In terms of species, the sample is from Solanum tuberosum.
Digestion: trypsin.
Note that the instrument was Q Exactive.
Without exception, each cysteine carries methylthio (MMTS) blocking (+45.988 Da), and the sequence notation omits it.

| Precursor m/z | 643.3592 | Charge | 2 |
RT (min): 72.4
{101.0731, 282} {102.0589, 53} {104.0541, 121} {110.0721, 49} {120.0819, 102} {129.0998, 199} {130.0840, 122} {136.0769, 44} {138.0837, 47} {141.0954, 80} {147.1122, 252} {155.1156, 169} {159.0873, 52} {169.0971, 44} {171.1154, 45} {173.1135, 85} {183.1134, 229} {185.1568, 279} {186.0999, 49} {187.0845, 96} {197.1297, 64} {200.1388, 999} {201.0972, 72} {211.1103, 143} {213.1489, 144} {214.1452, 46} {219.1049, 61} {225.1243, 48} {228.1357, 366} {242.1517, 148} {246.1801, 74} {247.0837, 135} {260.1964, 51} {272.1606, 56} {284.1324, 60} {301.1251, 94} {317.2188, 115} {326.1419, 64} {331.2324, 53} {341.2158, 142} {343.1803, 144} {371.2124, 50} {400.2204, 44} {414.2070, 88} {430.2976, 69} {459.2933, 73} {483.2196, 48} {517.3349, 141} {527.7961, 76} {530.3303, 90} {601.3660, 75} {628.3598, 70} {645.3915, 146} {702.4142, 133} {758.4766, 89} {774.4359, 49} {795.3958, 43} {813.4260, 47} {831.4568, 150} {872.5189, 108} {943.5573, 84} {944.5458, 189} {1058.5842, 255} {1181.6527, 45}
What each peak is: 130.0840 is y1-NH3; 147.1122 is y1; 200.1388 is a2; 211.1103 is b2-NH3; 228.1357 is b2; 246.1801 is y2; 272.1606 is internal-SLA; 317.2188 is y3; 400.2204 is internal-QSLA; 430.2976 is y4; 517.3349 is y5; 628.3598 is y6-NH3; 645.3915 is y6; 758.4766 is y7; 872.5189 is y8; 943.5573 is y9; 1058.5842 is y10
Sequence: NLDANIQSLAVK, probability 99%
Mods: none
Elemental formula: C55H96N16O19
Precursor mass error: +0.1 ppm
Share of listed intensity explained: 41%
Backbone bonds with an ion: 10 of 11
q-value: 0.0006
Neutral mass: 1284.704 Da
Stretches of unproven order: N1-L2
Further peaks fit a co-eluting peptide: VLQLETAAGAAIK [z=2] - 260.1964 is y2; 331.2324 is y3; 341.2158 is b3; 459.2933 is y5; 530.3303 is y6; 601.3660 is y7; 702.4142 is y8; 831.4568 is y9; 944.5458 is y10